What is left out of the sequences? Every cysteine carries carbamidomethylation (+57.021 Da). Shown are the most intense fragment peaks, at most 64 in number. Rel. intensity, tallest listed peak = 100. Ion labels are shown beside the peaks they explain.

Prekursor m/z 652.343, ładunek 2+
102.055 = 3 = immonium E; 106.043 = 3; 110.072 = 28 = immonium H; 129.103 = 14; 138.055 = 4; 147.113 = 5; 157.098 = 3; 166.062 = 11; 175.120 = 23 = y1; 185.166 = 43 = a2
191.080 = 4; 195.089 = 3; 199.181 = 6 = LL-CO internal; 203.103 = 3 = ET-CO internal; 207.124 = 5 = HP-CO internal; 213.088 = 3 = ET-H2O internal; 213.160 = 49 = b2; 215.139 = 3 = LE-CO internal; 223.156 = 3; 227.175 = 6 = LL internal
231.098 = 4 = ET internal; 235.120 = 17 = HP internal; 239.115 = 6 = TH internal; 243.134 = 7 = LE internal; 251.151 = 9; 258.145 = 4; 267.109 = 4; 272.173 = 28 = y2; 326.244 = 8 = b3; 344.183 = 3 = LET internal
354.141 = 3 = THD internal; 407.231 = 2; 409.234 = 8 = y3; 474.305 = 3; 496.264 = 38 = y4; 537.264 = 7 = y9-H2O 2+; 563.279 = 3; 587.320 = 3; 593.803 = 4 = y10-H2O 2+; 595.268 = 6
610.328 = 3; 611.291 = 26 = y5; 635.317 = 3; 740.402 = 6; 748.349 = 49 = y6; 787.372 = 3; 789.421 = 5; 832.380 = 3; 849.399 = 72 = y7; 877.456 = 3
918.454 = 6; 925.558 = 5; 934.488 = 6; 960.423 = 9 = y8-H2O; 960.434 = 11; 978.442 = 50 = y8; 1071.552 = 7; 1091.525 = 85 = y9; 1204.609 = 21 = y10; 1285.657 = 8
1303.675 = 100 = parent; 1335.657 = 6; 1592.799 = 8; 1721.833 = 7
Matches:
* VLLETHDSHPR | 0.99
Formula: C56H90N18O18; Calculated monoisotopic mass: 1302.6680 Da; Matched intensity: 81%; Backbone bonds with an ion: 10 of 10; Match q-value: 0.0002; Protein match: 3-dehydroshikimate dehydratase (asbF, A0ABY3Z6R1); Taxon: Streptomyces rimosus; Neutral mass: 1302.671 Da; Residues whose order the peaks leave open: none

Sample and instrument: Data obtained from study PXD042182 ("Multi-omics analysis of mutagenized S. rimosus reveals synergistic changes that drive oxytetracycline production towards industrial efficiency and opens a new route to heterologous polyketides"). The material is from Streptomyces rimosus subsp. rimosus. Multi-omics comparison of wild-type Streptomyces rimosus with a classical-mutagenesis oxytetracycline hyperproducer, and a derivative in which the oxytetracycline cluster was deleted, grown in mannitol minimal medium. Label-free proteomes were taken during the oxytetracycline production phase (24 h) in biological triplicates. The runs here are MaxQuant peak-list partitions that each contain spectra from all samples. The proteins had been digested by trypsin. Measurements were performed with Q Exactive HF as the instrument. Fragment m/z values are singly charged equivalents where a charge could be assigned, and as recorded otherwise.